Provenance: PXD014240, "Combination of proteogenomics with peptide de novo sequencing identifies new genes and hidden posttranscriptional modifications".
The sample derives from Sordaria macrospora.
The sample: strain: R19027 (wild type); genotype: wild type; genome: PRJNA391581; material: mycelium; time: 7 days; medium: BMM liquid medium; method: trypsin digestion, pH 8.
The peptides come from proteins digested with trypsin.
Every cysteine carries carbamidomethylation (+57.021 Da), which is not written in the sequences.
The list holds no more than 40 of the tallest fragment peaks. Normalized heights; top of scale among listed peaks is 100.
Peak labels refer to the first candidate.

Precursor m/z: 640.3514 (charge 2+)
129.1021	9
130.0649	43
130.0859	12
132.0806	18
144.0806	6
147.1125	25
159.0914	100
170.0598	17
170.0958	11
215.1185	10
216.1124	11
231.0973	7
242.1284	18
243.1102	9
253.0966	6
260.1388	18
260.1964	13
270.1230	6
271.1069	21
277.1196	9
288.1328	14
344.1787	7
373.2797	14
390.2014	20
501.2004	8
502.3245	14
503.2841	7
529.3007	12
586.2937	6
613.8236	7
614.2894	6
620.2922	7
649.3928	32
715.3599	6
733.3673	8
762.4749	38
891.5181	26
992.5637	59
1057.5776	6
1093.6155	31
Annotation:
147.1125: y(1) +K
260.1964: y(2) +I
373.2797: y(3) +L
502.3245: y(4) +E
649.3928: y(5) +F
762.4749: y(6) +L
891.5181: y(7) +E
992.5637: y(8) +T
1093.6155: y(9) +T
288.1328: b(2) +WT
129.1021: y(1)-H2O
130.0859: y(1)-NH3
270.1230: b(2)-H2O
260.1388: a(2)
231.0973: int TE
277.1196: int FE
344.1787: int TEL
390.2014: int ELF
503.2841: int LFEL
159.0914: imm. W
Assignment: WTTELFELIK [firm]
Calculated monoisotopic mass: 1278.6860 Da | Share of listed intensity explained: 66% | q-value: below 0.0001 | From protein: Probable quinone oxidoreductase (SMACR_01165, A0A8S8ZBI7) | Position in protein: 291-300 | Taxon: Sordaria macrospora | Neutral mass: 1278.688 Da | Stretches of unproven order: none